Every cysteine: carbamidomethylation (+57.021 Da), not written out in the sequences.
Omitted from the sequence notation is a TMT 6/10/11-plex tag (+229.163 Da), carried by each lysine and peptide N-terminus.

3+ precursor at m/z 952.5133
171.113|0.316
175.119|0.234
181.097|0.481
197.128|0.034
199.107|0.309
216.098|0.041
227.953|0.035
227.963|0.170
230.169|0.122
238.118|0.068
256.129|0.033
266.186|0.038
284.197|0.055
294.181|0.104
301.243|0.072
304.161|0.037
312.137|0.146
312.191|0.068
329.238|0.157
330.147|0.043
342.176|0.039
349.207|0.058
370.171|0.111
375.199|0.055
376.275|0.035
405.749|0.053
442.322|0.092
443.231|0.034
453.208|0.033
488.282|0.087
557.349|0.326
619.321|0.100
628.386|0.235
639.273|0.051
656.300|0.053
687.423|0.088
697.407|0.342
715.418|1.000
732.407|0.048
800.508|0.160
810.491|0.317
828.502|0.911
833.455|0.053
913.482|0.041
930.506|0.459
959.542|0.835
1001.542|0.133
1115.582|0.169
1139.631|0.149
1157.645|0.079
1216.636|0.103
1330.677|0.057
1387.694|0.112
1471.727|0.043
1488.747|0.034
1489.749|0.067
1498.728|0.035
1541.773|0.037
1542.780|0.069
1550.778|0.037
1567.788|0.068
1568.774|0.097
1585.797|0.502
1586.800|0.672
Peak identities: 715.42 (b5+), 828.50 (b6+), 959.54 (b7+), 1586.80 (y15+ isotope), 1585.80 (y15+), 181.10 (PT-H2O internal), 930.51 (y8+), 697.41 (b5-H2O+), 557.35 (b3+), 810.49 (b6-H2O+), 171.11 (PT-CO internal), 199.11 (PT internal), 628.39 (b4+), 175.12 (y1+), 1115.58 (y10+), 800.51 (a6+), 329.24 (b1+), 1139.63 (b9-H2O+), 312.14 (MPT-H2O internal), 1001.54 (y9+), 230.17 (intact tag), 1387.69 (y13+), 370.17 (PTGN internal), 294.18 (PTI-H2O internal), 1216.64 (y11+), 619.32 (y5+), 1568.77 (y15-NH3+), 442.32 (b2+), 687.42 (a5+), 488.28 (y4+), 1157.65 (b9+), 301.24 (a1+), 238.12 (PTG-H2O internal), 312.19 (PTI internal), 1567.79 (y15-H2O+), 1330.68 (y12+), 375.20 (y3+), 833.46 (y7+), 732.41 (y6+), 1471.73 (y14-NH3+), 330.15 (MPT internal), 913.48 (y8-NH3+), 216.10 (NT internal), 304.16 (y2+), 1488.75 (y14+), 443.23 (IMPT internal), 256.13 (PTG internal)
Peptide call: VIDASIMPTIPTGNTNAPTLMLAER, very high, 99%
Modified residues: only the fixed ones | Elemental formula: C121[13C]4H212N31[15N]O39S2 | Mass error: +1.6 ppm | Share of listed intensity explained: 92% | Residues whose order the peaks leave open: P8-T9

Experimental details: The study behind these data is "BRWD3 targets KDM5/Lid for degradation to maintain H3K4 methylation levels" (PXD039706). In terms of species, the sample is from Drosophila melanogaster. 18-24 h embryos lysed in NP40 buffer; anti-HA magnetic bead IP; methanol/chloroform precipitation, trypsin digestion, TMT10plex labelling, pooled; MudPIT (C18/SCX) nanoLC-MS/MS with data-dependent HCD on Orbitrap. The sample: material: embryos; time: 18-24 h after egg laying; extract: anti-HA immunoprecipitation; mixed conditions: BRWD3-HA IP and Oregon-R control IP, 3 replicates each. Digested with trypsin. Note that the data were acquired on Orbitrap Fusion with HCD fragmentation.